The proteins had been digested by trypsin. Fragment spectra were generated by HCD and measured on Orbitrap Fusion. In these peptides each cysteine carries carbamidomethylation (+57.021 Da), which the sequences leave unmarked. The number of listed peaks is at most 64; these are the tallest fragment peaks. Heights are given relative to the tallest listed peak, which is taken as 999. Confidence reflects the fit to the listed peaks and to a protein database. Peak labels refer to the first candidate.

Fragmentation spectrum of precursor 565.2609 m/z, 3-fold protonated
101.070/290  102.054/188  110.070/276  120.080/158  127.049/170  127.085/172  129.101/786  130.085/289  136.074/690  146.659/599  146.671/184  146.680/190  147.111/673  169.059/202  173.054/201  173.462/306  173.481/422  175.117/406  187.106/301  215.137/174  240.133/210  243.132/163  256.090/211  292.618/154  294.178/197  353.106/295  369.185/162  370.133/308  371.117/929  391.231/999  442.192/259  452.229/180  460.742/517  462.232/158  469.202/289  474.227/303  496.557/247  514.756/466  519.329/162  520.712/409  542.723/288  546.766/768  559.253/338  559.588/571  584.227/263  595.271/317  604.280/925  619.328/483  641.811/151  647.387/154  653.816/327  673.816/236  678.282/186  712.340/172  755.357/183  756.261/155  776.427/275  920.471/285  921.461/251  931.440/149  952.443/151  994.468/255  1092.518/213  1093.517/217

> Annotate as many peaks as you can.
y1 +K 147.11
y2 +F 294.18
y3 +P 391.23
y4 +K 519.33
y5 +Q 647.39
y6 +E 776.43
y8 +GS 920.47
y8^2 460.74
y10 +GD 1092.52
y10^2 546.77
y11^2 +D 604.28
y12^2 +V 653.82
y1-H2O 129.10
y1-NH3 130.09
y8-NH3^2 452.23
y11-H2O^2 595.27
b2-NH3 169.06
b3-NH3 256.09
b4-H2O 370.13
b4-NH3 371.12
b5-H2O 469.20
b6-H2O 584.23
b8-H2O 756.26
a1 101.07
p-H2O^3 559.25
p-NH3^3 559.59
DG internal 173.05
immonium E 102.05
immonium F 120.08
y10 isotope 1093.52

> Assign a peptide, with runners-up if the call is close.
QGSDVDGDGSEQKPFK
Confidence: 0.99